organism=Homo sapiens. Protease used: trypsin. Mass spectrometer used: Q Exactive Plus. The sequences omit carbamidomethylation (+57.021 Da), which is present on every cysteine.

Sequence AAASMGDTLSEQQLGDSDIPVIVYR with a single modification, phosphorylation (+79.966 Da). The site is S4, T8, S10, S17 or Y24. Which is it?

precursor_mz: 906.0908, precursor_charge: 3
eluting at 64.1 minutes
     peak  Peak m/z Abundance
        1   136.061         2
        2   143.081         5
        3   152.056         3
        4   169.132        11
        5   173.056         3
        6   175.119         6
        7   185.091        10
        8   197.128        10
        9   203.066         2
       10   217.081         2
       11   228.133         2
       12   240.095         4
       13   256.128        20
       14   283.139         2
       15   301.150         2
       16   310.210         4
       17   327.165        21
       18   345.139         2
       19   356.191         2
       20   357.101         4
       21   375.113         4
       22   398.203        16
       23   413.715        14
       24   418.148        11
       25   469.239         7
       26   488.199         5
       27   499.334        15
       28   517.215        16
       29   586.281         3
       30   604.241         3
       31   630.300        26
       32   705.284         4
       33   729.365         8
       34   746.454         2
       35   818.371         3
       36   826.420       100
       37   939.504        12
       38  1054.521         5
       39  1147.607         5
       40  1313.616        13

Ion(s) y3 at 517.215, y4 at 630.300 and y6 at 826.420: match for Y24, no match for S17. Modification at Y24 explains y3 at 517.215, y4 at 630.300 and y6 at 826.420; modification at S10 does not. Checked against y3 at 517.215, y4 at 630.300 and y6 at 826.420: Y24 fits, no fit for T8. Site assignment: Y24 (AAASMGDTLSEQQLGDSDIPVIVY[+79.9663]R).

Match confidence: high, 99%
What each peak is: 826.420 [y6], 630.300 [y4], 517.215 [y3], 413.715 [y6 2+], 1313.616 [y11], 939.504 [y7], 418.148 [y2], 169.132 [internal PV-CO], 197.128 [internal PV], 729.365 [y5], 175.119 [y1], 143.081 [b2], 1054.521 [y8], 375.113 [internal GDSD], 310.210 [internal IPV], 705.284 [b8], 818.371 [b9], 604.241 [b7], 173.056 [internal GD], 301.150 [b4], 283.139 [b4-H2O], 345.139 [internal SEQ], 217.081 [internal DT], 203.066 [internal DS]